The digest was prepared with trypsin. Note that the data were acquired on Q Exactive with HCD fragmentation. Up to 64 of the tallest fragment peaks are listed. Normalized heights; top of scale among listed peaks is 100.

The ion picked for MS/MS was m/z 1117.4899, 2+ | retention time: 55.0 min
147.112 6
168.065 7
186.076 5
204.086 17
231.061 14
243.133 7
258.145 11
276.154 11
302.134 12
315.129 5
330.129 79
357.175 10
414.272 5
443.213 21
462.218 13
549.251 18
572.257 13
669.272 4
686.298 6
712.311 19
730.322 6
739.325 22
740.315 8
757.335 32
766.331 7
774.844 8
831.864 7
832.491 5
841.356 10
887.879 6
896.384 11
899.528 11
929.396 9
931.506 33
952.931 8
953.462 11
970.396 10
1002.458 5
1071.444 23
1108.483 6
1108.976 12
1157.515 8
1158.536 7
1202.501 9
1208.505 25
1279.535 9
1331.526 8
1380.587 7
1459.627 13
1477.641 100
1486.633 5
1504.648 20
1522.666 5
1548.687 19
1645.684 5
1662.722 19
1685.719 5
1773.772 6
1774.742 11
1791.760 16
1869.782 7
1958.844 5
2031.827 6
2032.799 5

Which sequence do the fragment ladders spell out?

The precursor appears at m/z 1117.4899 with charge 2+; its neutral mass is 2232.965 Da.

y ladder from the C-terminus, baseline water + proton = 19.018:
y1 147.112: +128.094 = K
y2 276.154: +129.042 = E
y 462.218: +186.064 = a gap that could be W, or A + D, or E + G
y 549.251: +87.033 = S
y 712.311: +163.060 = Y
y 841.356: +129.045 = E
y 970.396: +129.040 = E
y 1071.444: +101.048 = T
y 1208.505: +137.061 = H
y 1279.535: +71.030 = A
y 1380.587: +101.052 = T
y 1477.641: +97.054 = P
y 1548.687: +71.046 = A
y 1662.722: +114.035 = N
y 1791.760: +129.038 = E
Subtract the last y ion from the whole peptide (MH+): 442.21 = a stretch that the mass alone does not identify

b series, read from the N-terminus, beginning at a proton (1.007):
b2 231.061: +230.054 = a gap consistent with D + D
b3 330.129: +99.068 = V
b4 443.213: +113.084 = L/I
b5 572.257: +129.044 = E
b6 686.298: +114.041 = N
b7 757.335: +71.037 = A
b 1522.666: +765.331 = a stretch that the mass alone does not identify
b 1685.719: +163.053 = Y

From these steps alone: <gap 230.054>VLENAPTAHTEEYS<gap 186.064>EK. Read L as L or I.

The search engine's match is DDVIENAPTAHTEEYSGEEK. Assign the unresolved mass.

DD weighs 230.054, for the gap of 230.054.
GE weighs 186.064, for the gap of 186.064.
Its calculated mass is 2232.966 Da, and the precursor gives 2232.965.

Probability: 99%
Interpreted peaks:
147.112,y1
231.061,b2
243.133,internal-IE
258.145,y2-H2O
276.154,y2
302.134,a3
315.129,internal-ENA
330.129,b3
357.175,internal-IEN
443.213,b4
462.218,y4
549.251,y5
572.257,b5
669.272,b6-NH3
686.298,b6
712.311,y6
730.322,y13-H2O(2+)
739.325,y13(2+)
740.315,b7-NH3
757.335,b7
766.331,y14-NH3(2+)
774.844,y14(2+)
831.864,y15(2+)
841.356,y7
887.879,y16-NH3(2+)
896.384,y16(2+)
952.931,y17(2+)
970.396,y8
1002.458,y18(2+)
1071.444,y9
1108.483,prec-H2O(2+)
1108.976,prec-NH3(2+)
1208.505,y10
1279.535,y11
1380.587,y12
1459.627,y13-H2O
1477.641,y13
1504.648,b14-H2O
1522.666,b14
1548.687,y14
1645.684,y15-NH3
1662.722,y15
1685.719,b15
1774.742,y16-NH3
1791.760,y16